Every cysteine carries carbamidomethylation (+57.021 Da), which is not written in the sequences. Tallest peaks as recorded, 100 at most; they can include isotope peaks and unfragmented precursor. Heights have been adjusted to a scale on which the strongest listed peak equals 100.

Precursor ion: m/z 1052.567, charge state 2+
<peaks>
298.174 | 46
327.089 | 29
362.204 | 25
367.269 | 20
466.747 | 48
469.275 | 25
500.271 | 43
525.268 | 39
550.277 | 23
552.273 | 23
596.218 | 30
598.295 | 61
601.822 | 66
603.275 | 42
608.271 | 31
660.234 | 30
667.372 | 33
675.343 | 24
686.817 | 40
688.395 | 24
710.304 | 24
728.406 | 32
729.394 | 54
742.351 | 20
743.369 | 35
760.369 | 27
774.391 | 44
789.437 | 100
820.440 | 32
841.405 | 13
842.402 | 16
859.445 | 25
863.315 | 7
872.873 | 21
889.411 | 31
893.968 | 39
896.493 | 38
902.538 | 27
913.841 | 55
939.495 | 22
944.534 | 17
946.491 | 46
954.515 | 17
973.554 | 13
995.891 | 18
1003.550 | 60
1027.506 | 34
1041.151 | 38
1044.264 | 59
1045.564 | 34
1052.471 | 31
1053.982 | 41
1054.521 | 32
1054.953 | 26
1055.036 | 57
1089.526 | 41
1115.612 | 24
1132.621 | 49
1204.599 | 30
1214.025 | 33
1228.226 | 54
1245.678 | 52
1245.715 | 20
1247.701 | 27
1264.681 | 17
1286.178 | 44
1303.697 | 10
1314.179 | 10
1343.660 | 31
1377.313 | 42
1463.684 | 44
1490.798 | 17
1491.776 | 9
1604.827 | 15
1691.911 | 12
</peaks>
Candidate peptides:
- VLSLSNNMIETITGLEELK, 99%
Mods: none; Formula: C91H158N22O32S; Theoretical neutral mass: 2103.1133 Da
Interpreted peaks: 688.395 -> y6, 789.437 -> y7, 902.538 -> y8, 1003.550 -> y9, 1132.621 -> y10, 1245.678 -> y11, 1490.798 -> y13, 1604.827 -> y14, 946.491 -> y17^2+, 728.406 -> b7, 859.445 -> b8, 500.271 -> y4-18, 1115.612 -> y10-17, 893.968 -> y16-18^2+, 842.402 -> b8-17, 954.515 -> b9-18

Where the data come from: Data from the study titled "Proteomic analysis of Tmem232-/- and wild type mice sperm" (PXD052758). Taxonomy: Mus musculus. Conditions of this sample: material: sperm from caudal epididymis; time: 8 weeks old; multiplexed genotypes: Tmem232 knockout and wild type. Protein digestion was performed with trypsin. Run on timsTOF Pro. Processing: isotope clusters collapsed and converted to charge 1; other peaks left as measured.